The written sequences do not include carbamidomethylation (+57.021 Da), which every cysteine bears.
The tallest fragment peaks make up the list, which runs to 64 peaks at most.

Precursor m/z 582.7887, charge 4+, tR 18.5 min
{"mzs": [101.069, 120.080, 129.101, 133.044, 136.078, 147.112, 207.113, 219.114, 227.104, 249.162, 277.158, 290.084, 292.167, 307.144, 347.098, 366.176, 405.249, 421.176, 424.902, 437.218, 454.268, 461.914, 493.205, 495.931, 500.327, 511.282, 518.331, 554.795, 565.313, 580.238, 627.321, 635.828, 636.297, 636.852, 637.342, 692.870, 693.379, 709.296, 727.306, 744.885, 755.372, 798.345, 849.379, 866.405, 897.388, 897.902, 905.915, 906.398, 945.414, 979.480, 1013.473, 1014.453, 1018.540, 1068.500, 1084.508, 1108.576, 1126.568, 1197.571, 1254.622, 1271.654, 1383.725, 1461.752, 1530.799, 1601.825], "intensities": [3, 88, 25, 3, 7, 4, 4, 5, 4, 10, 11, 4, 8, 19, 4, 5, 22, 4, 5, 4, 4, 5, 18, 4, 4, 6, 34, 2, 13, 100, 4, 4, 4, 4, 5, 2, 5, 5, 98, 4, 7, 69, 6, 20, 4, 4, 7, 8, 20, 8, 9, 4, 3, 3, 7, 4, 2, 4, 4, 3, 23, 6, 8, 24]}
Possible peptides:
  IYKIPDGKPENQFAFSGECK, probability 0.99
Modified residues: only the fixed ones | Formula: C105H158N26O32S | Monoisotopic mass: 2327.1256 Da | Precursor mass error: +0.0 ppm | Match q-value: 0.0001
Annotation: 147.112 (y1), 307.144 (y2), 493.205 (y4), 580.238 (y5), 727.306 (y6), 798.345 (y7), 945.414 (y8), 905.915 (y16^2), 277.158 (b2), 405.249 (b3), 518.331 (b4), 1383.725 (b12), 461.914 (b12^3), 1530.799 (b13), 1601.825 (b14), 129.101 (y1-H2O), 709.296 (y6-H2O), 897.388 (y16-NH3^2), 500.327 (b4-H2O), 249.162 (a2), 219.114 (int. FA), 227.104 (int. PE), 292.167 (int. YK), 454.268 (int. KIPD), 101.069 (immonium Q), 120.080 (immonium F), 133.044 (immonium C(cam)), 136.078 (immonium Y)

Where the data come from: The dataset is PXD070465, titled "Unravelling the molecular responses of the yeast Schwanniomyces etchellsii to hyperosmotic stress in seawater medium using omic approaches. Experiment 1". Schwanniomyces etchellsii was grown in freshwater-based (YPD) or seawater-based (SW-YPD) medium and sampled at different growth stages. Proteomes were compared to find molecular features behind its halotolerance. Recorded for this sample: organism: Schwanniomyces etchellsii; strain: CECT 11406; material: yeast cells. The digest was prepared with trypsin. The instrument used was TripleTOF 6600+.